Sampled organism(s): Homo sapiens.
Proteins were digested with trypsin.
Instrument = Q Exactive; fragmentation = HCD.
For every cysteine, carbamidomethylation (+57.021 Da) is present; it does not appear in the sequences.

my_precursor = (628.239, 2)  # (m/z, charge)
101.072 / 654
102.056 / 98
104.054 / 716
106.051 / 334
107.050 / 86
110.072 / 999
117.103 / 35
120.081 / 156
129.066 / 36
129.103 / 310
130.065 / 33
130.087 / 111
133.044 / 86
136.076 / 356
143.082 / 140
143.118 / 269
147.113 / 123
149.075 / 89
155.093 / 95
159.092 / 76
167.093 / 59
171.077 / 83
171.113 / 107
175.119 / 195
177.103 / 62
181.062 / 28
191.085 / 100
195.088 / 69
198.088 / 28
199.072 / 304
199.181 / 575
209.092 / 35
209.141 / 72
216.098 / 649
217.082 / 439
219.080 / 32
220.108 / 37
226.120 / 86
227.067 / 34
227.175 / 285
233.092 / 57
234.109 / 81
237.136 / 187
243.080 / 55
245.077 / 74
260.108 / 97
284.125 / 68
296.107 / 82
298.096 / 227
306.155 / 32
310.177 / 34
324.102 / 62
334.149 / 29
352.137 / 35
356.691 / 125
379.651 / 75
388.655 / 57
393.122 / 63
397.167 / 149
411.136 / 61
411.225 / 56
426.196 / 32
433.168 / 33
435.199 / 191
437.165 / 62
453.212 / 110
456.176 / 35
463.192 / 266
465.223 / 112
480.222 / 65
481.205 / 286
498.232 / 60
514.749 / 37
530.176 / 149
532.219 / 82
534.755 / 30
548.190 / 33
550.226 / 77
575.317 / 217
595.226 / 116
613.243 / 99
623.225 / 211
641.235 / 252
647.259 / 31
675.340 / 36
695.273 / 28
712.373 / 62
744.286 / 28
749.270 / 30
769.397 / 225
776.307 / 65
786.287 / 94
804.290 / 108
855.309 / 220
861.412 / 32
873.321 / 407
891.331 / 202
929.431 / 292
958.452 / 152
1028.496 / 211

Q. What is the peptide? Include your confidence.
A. EDVHCYSMQS, probability 99%

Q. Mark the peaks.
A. 101.07: Q immonium, 102.06: a1, 104.05: M immonium, 106.05: y1, 110.07: H immonium, 133.04: C(cam) immonium, 136.08: Y immonium, 216.10: y2-18, 217.08: a2, 227.07: b2-18, 234.11: y2, 245.08: b2, 393.12: int CYS-18, 397.17: int VHC, 411.14: int CYS, 437.17: b7-18^2+, 453.21: a4, 463.19: b4-18, 481.21: b4, 548.19: int HCYS, 613.24: a5, 623.23: b5-18, 641.24: b5, 786.29: b6-18, 873.32: b7-18, 891.33: b7

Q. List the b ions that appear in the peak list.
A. b2, b4, b5 and b7.

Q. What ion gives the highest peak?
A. Peak m/z 110.072 -> H immonium: the immonium ion of histidine.